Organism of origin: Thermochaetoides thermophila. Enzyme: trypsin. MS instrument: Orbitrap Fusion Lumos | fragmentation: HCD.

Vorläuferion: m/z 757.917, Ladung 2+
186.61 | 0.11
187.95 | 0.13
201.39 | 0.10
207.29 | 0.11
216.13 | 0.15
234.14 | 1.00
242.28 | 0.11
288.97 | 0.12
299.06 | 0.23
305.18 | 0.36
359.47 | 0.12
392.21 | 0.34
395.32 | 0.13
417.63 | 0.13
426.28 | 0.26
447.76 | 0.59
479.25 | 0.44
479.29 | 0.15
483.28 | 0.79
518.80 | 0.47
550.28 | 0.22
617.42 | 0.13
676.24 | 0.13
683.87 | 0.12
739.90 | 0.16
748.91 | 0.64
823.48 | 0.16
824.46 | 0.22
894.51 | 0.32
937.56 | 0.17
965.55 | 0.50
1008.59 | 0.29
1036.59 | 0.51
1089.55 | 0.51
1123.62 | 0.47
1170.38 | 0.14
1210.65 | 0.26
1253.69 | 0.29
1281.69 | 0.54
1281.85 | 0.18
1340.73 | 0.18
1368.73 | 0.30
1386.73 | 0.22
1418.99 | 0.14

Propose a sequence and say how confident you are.
1. AVVRPATQAAASSASK, firm

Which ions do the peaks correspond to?
216.13 [y2-H2O], 234.14 [y2], 305.18 [y3], 392.21 [y4], 426.28 [b4], 447.76 [b9²⁺], 479.25 [y5], 483.28 [b10²⁺], 518.80 [b11²⁺], 550.28 [y6], 748.91 [precursor-H2O²⁺], 823.48 [b8], 894.51 [b9], 937.56 [a10], 965.55 [b10], 1008.59 [a11], 1036.59 [b11], 1089.55 [y12], 1123.62 [b12], 1210.65 [b13], 1253.69 [a14], 1281.69 [b14], 1340.73 [a15], 1368.73 [b15]